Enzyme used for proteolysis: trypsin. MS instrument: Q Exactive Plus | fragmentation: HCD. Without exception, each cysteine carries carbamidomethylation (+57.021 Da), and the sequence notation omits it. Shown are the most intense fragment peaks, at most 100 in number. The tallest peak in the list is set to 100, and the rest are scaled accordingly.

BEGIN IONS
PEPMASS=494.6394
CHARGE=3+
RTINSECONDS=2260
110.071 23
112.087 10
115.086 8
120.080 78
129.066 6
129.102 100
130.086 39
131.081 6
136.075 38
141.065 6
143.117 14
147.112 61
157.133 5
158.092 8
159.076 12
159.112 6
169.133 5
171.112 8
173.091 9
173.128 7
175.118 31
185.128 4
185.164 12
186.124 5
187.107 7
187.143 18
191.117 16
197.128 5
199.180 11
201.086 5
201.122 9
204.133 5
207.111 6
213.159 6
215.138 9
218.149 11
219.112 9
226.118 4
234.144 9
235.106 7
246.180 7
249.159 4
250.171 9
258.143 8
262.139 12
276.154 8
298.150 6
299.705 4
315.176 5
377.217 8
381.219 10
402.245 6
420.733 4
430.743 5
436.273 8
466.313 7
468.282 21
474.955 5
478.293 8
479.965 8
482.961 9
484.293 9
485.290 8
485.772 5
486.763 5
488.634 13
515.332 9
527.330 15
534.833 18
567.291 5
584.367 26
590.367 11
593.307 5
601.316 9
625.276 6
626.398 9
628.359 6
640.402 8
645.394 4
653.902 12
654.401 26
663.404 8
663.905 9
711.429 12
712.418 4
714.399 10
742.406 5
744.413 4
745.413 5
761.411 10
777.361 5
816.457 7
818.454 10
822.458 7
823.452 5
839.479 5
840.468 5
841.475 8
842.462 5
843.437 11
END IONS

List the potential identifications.
- GTRVIVQGRLVQR, 99%

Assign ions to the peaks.
y1 (175.118) | y10^2 (584.367) | b12^2 (654.401) | y9^2 (534.833) | b5 (527.330) | precursor-H2O^3 (488.634) | y11-NH3^2 (653.902) | y6-NH3 (711.429) | b2 (159.076) | b11^2 (590.367) | Imm-R-NH3 (112.087) | b6 (626.398) | b9^2 (484.293) | y4 (515.332) | y8^2 (478.293) | b3^2 (158.092) | a2 (131.081) | y3 (402.245) | b2-H2O (141.065) | b3-NH3 (298.150) | b3 (315.176) | y7-NH3 (839.479) | b12-H2O^2 (645.394)